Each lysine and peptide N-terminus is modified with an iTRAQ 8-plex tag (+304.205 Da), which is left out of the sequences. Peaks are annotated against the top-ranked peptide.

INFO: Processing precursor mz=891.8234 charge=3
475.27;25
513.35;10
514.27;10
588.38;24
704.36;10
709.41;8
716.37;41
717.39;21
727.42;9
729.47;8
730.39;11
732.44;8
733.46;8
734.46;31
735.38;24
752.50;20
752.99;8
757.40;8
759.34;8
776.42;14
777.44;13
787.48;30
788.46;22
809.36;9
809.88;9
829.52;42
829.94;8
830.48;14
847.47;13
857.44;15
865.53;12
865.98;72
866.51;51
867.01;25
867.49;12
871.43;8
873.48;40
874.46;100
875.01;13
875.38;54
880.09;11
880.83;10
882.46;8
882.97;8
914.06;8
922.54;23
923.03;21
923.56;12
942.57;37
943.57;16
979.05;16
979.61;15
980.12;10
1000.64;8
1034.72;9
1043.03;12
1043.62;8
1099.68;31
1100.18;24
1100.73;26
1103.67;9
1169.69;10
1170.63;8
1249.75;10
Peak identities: y4 = 475.27 | y5 = 588.38 | y6 = 716.37 | y7 = 829.52 | y8 = 942.57 | y10 = 1169.69 | b6 = 1000.64 | b11^2+ = 752.50 | b13^2+ = 865.98 | b14^2+ = 922.54 | b15^2+ = 979.05 | b16^2+ = 1043.03 | b17^2+ = 1099.68 | b20^2+ = 1249.75 | y6 isotope = 717.39 | y8 isotope = 943.57 | y10 isotope = 1170.63
ID: NQILNLTTDN(+0.98)ANILLQIDNAR via the M+1 peak
Assignment confidence: 0.55
Next best: NQ(+0.98)ILNLTTDNANILLQIDNAR via the M+1 peak, probability 0.10; N(+0.98)QILN(+0.98)LTTDNANILLQIDNAR, probability 0.10; N(+0.98)Q(+0.98)ILNLTTDNANILLQIDNAR, probability 0.05; none of these, probability 0.20
Neutral mass: 2672.448 Da (M+1 peak)

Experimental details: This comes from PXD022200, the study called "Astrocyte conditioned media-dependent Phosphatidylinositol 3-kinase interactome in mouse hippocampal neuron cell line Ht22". Sample species: Mus musculus. Conditions of this sample: strain: Ht22; material: cells; extract: PI3K p85 immunoprecipitate; mixed channels: astrocyte conditioned media x3, cell-free media x3, blocking-peptide negative control. The digest was prepared with trypsin. MS instrument: Orbitrap Fusion | fragmentation: CID. MS2 resolution: low (0.5 m/z tolerance).